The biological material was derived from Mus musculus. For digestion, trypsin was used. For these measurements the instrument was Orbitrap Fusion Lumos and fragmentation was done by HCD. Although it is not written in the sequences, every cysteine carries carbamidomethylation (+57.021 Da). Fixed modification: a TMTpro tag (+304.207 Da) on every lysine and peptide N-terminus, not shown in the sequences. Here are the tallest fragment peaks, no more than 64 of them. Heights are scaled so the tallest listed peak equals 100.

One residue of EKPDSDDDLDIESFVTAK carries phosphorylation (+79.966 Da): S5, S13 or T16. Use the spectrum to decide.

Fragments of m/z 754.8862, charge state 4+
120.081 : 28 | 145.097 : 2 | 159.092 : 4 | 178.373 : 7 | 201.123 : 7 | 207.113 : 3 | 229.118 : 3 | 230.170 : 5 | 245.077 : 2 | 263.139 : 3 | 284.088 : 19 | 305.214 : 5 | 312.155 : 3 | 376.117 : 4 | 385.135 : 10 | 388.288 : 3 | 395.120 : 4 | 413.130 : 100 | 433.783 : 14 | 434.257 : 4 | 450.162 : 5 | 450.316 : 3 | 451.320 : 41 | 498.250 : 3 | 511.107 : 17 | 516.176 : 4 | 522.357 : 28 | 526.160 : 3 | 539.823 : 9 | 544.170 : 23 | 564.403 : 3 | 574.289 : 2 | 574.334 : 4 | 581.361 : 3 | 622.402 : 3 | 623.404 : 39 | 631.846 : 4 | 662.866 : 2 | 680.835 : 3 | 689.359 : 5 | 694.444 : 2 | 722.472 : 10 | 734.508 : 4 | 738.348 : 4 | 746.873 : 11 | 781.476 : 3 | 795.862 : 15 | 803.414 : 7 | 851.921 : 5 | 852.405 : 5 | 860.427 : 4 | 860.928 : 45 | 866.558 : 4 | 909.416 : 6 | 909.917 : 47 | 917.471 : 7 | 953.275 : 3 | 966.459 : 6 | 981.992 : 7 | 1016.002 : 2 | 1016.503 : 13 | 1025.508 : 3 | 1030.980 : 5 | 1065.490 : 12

The modification must be on S5, not on S13, to fit b8(2+) at 795.862, b10(2+) at 909.917 and b11(2+) at 966.459. ion(s): y3 at 623.404, b8(2+) at 795.862 and b10(2+) at 909.917 | fits: S5 | does not fit: T16. Site assignment: S5 (EKPDS[+79.9663]DDDLDIESFVTAK).

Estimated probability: 0.99
Fragment annotation: 451.320 y1 +K | 522.357 y2 +A | 623.404 y3 +T | 722.472 y4 +V | 434.257 b1 +E | 866.558 b2 +K | 433.783 b2(2+) | 539.823 b4(2+) +PD | 680.835 b6(2+) +S[+79.9663]D | 738.348 b7(2+) +D | 795.862 b8(2+) +D | 852.405 b9(2+) +L | 909.917 b10(2+) +D | 966.459 b11(2+) +I | 1030.980 b12(2+) +E | 574.334 b5-98(2+) | 631.846 b6-98(2+) | 689.359 b7-98(2+) | 746.873 b8-98(2+) | 803.414 b9-98(2+) | 860.928 b10-98(2+) | 917.471 b11-98(2+) | 981.992 b12-98(2+) | 1025.508 b13-98(2+) | 1065.490 b13-18(2+) | 201.123 int VT | 229.118 int DL | 120.081 Imm-F | 305.214 tag ion